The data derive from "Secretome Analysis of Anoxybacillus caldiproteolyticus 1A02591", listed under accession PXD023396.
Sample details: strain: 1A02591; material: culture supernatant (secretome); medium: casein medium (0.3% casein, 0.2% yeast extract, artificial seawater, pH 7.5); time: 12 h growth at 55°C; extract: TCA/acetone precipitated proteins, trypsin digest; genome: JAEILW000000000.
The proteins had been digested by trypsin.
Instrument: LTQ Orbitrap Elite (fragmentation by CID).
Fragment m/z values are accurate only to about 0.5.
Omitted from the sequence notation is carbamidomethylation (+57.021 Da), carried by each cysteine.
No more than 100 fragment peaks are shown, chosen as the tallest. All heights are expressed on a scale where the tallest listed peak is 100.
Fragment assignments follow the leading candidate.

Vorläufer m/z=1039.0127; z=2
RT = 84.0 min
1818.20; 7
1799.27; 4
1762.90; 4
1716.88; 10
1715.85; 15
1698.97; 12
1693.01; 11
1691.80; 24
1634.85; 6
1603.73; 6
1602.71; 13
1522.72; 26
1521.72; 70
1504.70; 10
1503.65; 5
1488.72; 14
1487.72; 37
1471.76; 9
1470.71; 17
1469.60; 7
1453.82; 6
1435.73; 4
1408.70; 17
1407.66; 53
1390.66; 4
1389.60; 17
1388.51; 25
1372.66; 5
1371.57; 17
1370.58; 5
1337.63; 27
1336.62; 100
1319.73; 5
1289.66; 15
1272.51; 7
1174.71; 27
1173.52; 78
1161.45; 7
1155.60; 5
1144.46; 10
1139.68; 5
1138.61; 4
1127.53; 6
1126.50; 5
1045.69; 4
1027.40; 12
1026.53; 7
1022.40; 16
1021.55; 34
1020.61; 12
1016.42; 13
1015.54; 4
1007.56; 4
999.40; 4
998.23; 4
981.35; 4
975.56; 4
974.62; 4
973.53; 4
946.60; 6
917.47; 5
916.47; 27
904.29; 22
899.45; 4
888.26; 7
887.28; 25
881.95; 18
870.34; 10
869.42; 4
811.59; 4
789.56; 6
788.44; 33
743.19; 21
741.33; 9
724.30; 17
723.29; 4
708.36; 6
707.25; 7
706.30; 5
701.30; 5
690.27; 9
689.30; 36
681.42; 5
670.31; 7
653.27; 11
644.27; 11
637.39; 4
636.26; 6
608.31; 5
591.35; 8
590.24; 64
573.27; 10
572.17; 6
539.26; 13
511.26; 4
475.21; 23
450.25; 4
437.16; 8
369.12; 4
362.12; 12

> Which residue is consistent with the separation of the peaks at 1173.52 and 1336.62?
The gap equals 163.10 and corresponds to tyrosine (Y), which has a residue mass of 163.06.

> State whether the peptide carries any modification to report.
No, none.

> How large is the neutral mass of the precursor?
By the relation M = (m/z − 1.00728) × 2, M is 2076.011 Da.

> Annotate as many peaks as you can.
{"y_3": 362.12, "y_4": 475.21, "y_5": 590.24, "y_6": 689.30, "y_7": 788.44, "y_8": 916.47, "y_10": 1173.52, "y_11": 1336.62, "y_12": 1407.66, "y_13": 1521.72, "y_14": 1634.85, "y_15": 1691.80, "y_16": 1762.90, "y_16++": 881.95, "y_17++": 946.60, "b_7": 670.31, "b_8": 741.33, "b_9": 904.29, "b_11": 1161.45, "b_12": 1289.66, "b_13": 1388.51, "b_14": 1487.72, "b_15": 1602.71, "b_16": 1715.85, "y_5-H2O": 572.17, "y_5-NH3": 573.27, "y_8-NH3": 899.45, "y_9-H2O": 1026.53, "y_9-NH3": 1027.40, "y_10-H2O": 1155.60, "y_13-H2O": 1503.65, "y_13-NH3": 1504.70, "b_4-NH3": 369.12, "b_6-NH3": 539.26, "b_7-NH3": 653.27, "b_8-H2O": 723.29, "b_8-NH3": 724.30, "b_9-NH3": 887.28, "b_10-NH3": 1016.42, "b_11-NH3": 1144.46, "b_12-NH3": 1272.51, "b_13-H2O": 1370.58, "b_13-NH3": 1371.57, "b_14-H2O": 1469.60, "b_14-NH3": 1470.71, "y_5 13C": 591.35, "y_6 13C": 690.27, "y_7 13C": 789.56, "b_9-NH3 13C": 888.26, "y_8 13C": 917.47, "y_10 13C": 1174.71, "y_11 13C": 1337.63, "b_13-NH3 13C": 1372.66, "y_12 13C": 1408.70, "b_14-NH3 13C": 1471.76, "b_14 13C": 1488.72, "y_13 13C": 1522.72, "b_15 13C": 1603.73, "b_16 13C": 1716.88}

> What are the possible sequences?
{"ANEAGLNAYEQQVVDLTNK": "almost certain"}

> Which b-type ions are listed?
b7, b8, b9, b11, b12, b13, b14, b15 and b16.

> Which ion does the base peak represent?
m/z 1336.62 = y_11; the last 11 residues (YEQQVVDLTNK), charge 1+.